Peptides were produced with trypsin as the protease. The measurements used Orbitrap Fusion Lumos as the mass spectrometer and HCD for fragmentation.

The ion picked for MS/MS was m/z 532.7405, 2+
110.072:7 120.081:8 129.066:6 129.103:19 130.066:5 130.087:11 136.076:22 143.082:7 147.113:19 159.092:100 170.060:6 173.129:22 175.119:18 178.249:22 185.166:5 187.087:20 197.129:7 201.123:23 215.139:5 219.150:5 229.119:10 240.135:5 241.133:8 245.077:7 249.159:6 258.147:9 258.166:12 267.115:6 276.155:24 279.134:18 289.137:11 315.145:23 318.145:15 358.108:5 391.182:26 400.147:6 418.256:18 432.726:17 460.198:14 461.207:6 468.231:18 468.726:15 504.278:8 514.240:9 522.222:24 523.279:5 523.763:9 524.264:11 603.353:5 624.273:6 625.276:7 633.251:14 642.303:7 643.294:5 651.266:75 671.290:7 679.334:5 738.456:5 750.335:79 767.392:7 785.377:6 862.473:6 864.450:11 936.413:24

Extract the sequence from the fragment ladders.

Neutral precursor mass: 1063.466 Da, from m/z 532.7405 at charge 2+.

Series: y; read from: C-terminus; start: water plus a proton (19.018):
y1 147.113: +128.095 = K
y2 276.155: +129.042 = E
y3 391.182: +115.027 = D
y4 522.222: +131.040 = M
y5 651.266: +129.044 = E
y6 750.335: +99.069 = V
y7 936.413: +186.078 = W
Last y ion to MH+: 128.06 = a gap (could be Q, or A + G, in either order)

The b series goes from the N-terminus, and its starting value is a proton (1.007):
b? 129.066: +128.059 = a gap (could be Q, or A + G, in either order)
b? 315.145: +186.079 = W

Together the steps give [gap 128.059]WVEMDEK, with each open stretch written as its mass.

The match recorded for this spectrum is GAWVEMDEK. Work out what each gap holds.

GA accounts for the 128.059 gap (calc. 128.059).
Total: 1063.464 Da calculated, 1063.466 Da from the precursor.

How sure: secure, 99%
Labelled peaks:
y1: 147.113
y2: 276.155
y3: 391.182
y4: 522.222
y5: 651.266
y6: 750.335
y7: 936.413
b2: 129.066
b3: 315.145
y1-H2O: 129.103
y1-NH3: 130.087
y2-H2O: 258.147
y5-H2O: 633.251
y7-NH3(2+): 460.198
internal VE-CO: 201.123
internal VE: 229.119
internal DE: 245.077
W immonium: 159.092